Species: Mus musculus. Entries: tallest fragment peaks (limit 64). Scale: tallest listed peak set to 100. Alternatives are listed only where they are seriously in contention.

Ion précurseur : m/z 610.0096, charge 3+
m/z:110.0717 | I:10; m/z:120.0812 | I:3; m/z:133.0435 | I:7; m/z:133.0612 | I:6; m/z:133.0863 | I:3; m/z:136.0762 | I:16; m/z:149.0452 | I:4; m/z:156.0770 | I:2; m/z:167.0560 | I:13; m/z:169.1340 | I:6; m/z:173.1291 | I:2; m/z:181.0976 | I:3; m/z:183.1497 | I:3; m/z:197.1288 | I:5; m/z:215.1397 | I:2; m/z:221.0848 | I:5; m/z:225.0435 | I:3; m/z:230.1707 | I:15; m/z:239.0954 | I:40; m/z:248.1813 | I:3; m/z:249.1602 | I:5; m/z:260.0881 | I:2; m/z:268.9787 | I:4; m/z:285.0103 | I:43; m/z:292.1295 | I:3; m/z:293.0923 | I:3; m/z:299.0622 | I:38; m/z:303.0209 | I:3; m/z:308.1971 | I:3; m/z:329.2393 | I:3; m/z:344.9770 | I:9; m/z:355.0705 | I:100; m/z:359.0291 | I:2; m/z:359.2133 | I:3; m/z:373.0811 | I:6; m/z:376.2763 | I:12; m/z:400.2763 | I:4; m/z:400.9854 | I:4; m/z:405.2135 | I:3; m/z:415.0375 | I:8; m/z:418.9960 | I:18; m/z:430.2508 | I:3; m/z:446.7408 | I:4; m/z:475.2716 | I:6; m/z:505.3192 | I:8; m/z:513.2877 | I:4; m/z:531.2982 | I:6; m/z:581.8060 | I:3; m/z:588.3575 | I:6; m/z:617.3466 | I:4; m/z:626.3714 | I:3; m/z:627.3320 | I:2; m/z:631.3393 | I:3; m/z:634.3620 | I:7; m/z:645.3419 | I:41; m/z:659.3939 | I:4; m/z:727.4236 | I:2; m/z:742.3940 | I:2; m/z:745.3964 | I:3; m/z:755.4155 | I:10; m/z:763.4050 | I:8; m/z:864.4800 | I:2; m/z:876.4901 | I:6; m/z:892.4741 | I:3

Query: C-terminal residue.
Lysine (K).

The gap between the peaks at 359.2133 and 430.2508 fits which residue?
Peak-to-peak difference 71.0375; matches alanine (A), residue mass 71.0371.

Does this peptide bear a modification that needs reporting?
Yes, specifically a TMT 6/10/11-plex tag on the N-terminus, deamidation on Q9 and a TMT 6/10/11-plex tag on K12.

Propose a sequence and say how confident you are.
(tmt)-EATNPPIIQ(deam)EEK(tmt)
Posterior probability: 0.99

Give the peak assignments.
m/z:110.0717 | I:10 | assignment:?; m/z:120.0812 | I:3 | assignment:?; m/z:133.0435 | I:7 | assignment:?; m/z:133.0612 | I:6 | assignment:?; m/z:133.0863 | I:3 | assignment:?; m/z:136.0762 | I:16 | assignment:?; m/z:149.0452 | I:4 | assignment:?; m/z:156.0770 | I:2 | assignment:?; m/z:167.0560 | I:13 | assignment:?; m/z:169.1340 | I:6 | assignment:?; m/z:173.1291 | I:2 | assignment:?; m/z:181.0976 | I:3 | assignment:?; m/z:183.1497 | I:3 | assignment:?; m/z:197.1288 | I:5 | assignment:?; m/z:215.1397 | I:2 | assignment:?; m/z:221.0848 | I:5 | assignment:?; m/z:225.0435 | I:3 | assignment:?; m/z:230.1707 | I:15 | assignment:intact tag; m/z:239.0954 | I:40 | assignment:?; m/z:248.1813 | I:3 | assignment:?; m/z:249.1602 | I:5 | assignment:?; m/z:260.0881 | I:2 | assignment:?; m/z:268.9787 | I:4 | assignment:?; m/z:285.0103 | I:43 | assignment:?; m/z:292.1295 | I:3 | assignment:?; m/z:293.0923 | I:3 | assignment:?; m/z:299.0622 | I:38 | assignment:?; m/z:303.0209 | I:3 | assignment:?; m/z:308.1971 | I:3 | assignment:?; m/z:329.2393 | I:3 | assignment:?; m/z:344.9770 | I:9 | assignment:?; m/z:355.0705 | I:100 | assignment:?; m/z:359.0291 | I:2 | assignment:?; m/z:359.2133 | I:3 | assignment:b1; m/z:373.0811 | I:6 | assignment:?; m/z:376.2763 | I:12 | assignment:y1; m/z:400.2763 | I:4 | assignment:?; m/z:400.9854 | I:4 | assignment:?; m/z:405.2135 | I:3 | assignment:?; m/z:415.0375 | I:8 | assignment:?; m/z:418.9960 | I:18 | assignment:?; m/z:430.2508 | I:3 | assignment:b2; m/z:446.7408 | I:4 | assignment:?; m/z:475.2716 | I:6 | assignment:?; m/z:505.3192 | I:8 | assignment:y2; m/z:513.2877 | I:4 | assignment:b3-H2O; m/z:531.2982 | I:6 | assignment:b3; m/z:581.8060 | I:3 | assignment:?; m/z:588.3575 | I:6 | assignment:?; m/z:617.3466 | I:4 | assignment:a4; m/z:626.3714 | I:3 | assignment:?; m/z:627.3320 | I:2 | assignment:b4-H2O; m/z:631.3393 | I:3 | assignment:?; m/z:634.3620 | I:7 | assignment:y3; m/z:645.3419 | I:41 | assignment:b4; m/z:659.3939 | I:4 | assignment:?; m/z:727.4236 | I:2 | assignment:?; m/z:742.3940 | I:2 | assignment:b5; m/z:745.3964 | I:3 | assignment:y4-H2O; m/z:755.4155 | I:10 | assignment:?; m/z:763.4050 | I:8 | assignment:y4; m/z:864.4800 | I:2 | assignment:?; m/z:876.4901 | I:6 | assignment:y5; m/z:892.4741 | I:3 | assignment:?